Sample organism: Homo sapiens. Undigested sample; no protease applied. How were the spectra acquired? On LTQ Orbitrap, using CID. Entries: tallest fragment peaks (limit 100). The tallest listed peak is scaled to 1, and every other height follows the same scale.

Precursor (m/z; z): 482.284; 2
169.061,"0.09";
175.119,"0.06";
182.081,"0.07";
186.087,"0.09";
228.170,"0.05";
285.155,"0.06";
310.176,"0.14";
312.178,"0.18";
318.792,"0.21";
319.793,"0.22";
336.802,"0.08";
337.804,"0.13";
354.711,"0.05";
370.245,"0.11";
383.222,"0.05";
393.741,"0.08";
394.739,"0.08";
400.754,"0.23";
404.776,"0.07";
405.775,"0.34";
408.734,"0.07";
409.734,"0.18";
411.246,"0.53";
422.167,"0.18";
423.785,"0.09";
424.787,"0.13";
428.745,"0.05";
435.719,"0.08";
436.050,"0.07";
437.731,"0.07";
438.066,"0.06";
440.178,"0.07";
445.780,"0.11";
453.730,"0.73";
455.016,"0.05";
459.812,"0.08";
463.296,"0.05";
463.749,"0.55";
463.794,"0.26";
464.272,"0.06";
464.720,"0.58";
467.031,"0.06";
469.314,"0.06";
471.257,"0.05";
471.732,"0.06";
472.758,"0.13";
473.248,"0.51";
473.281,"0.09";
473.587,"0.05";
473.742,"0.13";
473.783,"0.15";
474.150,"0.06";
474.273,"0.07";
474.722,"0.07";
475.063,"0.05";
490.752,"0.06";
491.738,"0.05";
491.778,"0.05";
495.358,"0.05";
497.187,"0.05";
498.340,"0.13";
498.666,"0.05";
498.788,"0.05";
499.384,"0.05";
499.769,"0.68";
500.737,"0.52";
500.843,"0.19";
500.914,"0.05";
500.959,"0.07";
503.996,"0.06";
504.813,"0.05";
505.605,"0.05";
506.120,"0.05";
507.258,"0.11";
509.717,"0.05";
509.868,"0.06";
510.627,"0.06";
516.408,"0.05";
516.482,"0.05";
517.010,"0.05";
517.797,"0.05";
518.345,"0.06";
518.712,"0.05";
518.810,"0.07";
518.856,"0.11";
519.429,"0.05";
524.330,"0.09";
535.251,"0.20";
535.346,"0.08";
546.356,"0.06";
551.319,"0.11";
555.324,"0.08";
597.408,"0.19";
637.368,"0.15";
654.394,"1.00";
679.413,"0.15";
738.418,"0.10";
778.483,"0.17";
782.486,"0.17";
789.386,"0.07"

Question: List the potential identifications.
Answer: GQVKAAVKY
Certainty: very strong, 99%

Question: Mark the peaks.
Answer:
* 169.06 = b_2-NH3
* 182.08 = y_1
* 186.09 = b_2
* 285.16 = b_3
* 310.18 = y_2
* 473.28 = precursor-H2O^2
* 551.32 = y_5
* 555.32 = b_6
* 637.37 = b_7-NH3
* 654.39 = b_7
* 679.41 = y_6
* 778.48 = y_7
* 782.49 = b_8

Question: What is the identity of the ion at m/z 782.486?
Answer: The signal at m/z 782.486 is annotated b_8: the first 8 residues (GQVKAAVK), charge 1+.

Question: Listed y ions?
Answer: y1, y2, y5, y6 and y7.

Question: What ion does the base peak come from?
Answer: Identity of m/z 654.394: b_7 - the first 7 residues (GQVKAAV), charge 1+.

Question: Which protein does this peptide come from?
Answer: Aldo-keto reductase family 1 member A1 (AKR1A1, P14550), residues 27 to 35.